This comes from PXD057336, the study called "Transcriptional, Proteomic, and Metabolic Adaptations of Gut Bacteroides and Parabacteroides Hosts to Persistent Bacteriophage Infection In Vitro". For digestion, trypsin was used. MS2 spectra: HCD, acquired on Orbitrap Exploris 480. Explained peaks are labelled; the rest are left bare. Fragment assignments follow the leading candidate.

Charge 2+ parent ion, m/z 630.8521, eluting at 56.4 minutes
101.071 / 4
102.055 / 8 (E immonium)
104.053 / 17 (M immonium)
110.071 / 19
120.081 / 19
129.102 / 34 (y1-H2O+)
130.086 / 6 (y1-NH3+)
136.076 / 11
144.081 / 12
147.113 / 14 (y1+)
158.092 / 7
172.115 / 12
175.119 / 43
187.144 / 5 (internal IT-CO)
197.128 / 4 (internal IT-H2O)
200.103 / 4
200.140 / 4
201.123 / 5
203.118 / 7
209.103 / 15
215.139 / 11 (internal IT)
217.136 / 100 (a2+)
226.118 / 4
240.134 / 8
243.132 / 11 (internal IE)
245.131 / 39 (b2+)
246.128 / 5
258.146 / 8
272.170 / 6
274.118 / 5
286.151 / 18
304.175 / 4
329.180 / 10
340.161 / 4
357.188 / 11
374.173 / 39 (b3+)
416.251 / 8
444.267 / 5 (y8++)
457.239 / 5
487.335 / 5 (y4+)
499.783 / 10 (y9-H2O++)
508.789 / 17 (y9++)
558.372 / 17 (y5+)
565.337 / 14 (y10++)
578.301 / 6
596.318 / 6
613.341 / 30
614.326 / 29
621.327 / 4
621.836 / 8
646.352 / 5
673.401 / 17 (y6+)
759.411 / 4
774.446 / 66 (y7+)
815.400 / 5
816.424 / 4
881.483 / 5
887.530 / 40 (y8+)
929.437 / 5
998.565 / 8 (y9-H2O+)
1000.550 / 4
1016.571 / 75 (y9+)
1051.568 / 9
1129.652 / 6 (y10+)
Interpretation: MIEITDAALRK
Reliability: 99%
Could also be: none close
Monoisotopic mass: 1259.6908 Da | Intensity explained: 60% | Precursor neutral mass: 1259.690 Da